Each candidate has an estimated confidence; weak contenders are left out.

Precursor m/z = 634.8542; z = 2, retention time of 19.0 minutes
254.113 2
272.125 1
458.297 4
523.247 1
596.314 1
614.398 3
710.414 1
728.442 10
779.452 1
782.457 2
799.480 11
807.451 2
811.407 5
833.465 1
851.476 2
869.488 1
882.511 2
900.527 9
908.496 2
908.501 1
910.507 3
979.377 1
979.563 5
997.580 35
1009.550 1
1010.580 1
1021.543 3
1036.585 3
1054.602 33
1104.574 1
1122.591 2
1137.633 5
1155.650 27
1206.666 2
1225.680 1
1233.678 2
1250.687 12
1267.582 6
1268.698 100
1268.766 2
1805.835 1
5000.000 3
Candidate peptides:
1. [+42.0106]-ATGPTANRPLTK	99%
Modifications: acetylation on the N-terminus
Molecular formula: C54H93N17O18
Explained intensity: 85%
Bonds covered: 10 of 11
What each peak is:
b3-H2O: 254.113
b3: 272.125
y4: 458.297
b6-H2O: 523.247
y5: 614.398
y6: 728.442
y7-NH3: 782.457
y7: 799.480
b8: 811.407
y8-H2O: 882.511
y8: 900.527
y9-H2O: 979.563
y9: 997.580
b10: 1021.543
y10-H2O: 1036.585
y10: 1054.602
b11-H2O: 1104.574
b11: 1122.591
y11-H2O: 1137.633
y11: 1155.650
precursor: 1268.698

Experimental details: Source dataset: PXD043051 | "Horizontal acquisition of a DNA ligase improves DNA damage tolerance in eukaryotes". The sample was taken from Adineta vaga. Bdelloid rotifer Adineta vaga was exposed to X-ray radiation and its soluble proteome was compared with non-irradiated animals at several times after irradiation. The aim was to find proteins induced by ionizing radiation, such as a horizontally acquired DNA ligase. Recorded for this sample: material: whole animal soluble protein extract. Enzymatic digestion was performed using trypsin. Instrument of acquisition: timsTOF Pro.